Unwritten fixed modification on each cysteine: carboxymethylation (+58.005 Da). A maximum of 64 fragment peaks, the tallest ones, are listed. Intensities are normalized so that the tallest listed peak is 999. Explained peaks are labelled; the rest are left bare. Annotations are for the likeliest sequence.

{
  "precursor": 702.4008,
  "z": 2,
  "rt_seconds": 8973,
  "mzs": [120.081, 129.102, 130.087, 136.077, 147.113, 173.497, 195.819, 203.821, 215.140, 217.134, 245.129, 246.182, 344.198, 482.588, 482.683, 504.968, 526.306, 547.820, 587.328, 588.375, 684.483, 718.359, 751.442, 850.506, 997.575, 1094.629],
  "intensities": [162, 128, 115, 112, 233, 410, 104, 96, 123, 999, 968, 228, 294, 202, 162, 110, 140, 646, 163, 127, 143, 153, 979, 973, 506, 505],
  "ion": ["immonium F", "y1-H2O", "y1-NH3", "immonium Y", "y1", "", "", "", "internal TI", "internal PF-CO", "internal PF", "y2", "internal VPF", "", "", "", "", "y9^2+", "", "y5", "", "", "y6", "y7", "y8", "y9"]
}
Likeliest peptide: (pyro)-QVVPFVYQTIVK - 99%
Formula: C69H106N14O17; Theoretical neutral mass: 1402.7860 Da; Precursor error: +0.7 ppm; Bond coverage: 7 of 11; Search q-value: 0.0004; From protein: 5'-3' exoribonuclease 1 (XRN1, Q8IZH2); Observed mass: 1402.787 Da

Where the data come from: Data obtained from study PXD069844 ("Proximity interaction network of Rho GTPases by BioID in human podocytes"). Sample species: Homo sapiens. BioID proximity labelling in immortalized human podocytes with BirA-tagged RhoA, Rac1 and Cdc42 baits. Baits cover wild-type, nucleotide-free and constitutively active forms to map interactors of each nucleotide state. Recorded for this sample: material: immortalized podocytes, streptavidin pulldown; treatment: BioID bait Cdc42; genotype: wild type. Protease: trypsin. Instrument used: Orbitrap Fusion.